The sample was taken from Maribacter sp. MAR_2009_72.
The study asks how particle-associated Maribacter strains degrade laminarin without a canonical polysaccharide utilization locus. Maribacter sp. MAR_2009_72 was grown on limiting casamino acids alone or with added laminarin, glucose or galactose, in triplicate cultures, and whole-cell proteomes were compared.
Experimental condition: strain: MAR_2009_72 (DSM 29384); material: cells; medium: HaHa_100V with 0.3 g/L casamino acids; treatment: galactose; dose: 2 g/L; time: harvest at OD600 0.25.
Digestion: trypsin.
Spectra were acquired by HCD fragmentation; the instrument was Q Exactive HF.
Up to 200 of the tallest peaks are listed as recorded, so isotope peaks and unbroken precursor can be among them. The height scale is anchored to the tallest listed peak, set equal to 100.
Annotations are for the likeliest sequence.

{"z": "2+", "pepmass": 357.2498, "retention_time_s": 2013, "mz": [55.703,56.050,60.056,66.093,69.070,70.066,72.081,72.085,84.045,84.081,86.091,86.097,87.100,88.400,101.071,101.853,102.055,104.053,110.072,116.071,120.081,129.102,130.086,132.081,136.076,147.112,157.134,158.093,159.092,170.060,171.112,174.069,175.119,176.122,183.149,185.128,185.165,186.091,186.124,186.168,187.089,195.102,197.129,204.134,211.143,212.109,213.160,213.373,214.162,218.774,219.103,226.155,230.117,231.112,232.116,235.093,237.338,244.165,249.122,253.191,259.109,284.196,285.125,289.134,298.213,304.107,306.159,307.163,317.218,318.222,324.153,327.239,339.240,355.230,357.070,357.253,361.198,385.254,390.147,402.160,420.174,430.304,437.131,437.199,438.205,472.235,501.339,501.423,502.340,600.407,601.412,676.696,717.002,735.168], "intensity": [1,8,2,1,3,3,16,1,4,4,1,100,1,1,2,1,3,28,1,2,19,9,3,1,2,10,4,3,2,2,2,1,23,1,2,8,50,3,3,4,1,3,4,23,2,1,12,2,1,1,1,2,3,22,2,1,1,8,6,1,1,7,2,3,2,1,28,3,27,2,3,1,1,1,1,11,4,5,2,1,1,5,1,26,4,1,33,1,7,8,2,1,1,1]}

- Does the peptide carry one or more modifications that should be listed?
  Negative.

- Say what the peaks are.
  147.112: y1 | 204.134: y2 | 317.218: y3 | 430.304: y4 | 501.339: y5 | 600.407: y6 | 213.160: b2 | 284.196: b3 | 129.102: y1-H2O | 130.086: y1-NH3 | 186.124: y2-H2O | 185.165: a2 | 157.134: internal-AI-CO | 171.112: internal-VA | 185.128: internal-AI | 298.213: internal-AII | 72.081: imm(V) | 84.081: imm(K-NH3) | 86.097: imm(L/I) | 87.100: imm(L/I) iso1 | 186.168: a2 iso1 | 214.162: b2 iso1 | 318.222: y3 iso1 | 502.340: y5 iso1 | 601.412: y6 iso1

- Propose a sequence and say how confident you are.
  * IVAIIGK [0.99]

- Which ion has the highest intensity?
  The annotation at m/z 86.097 is imm(L/I), which stands for the immonium ion of leucine or isoleucine.

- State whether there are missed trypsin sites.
  None.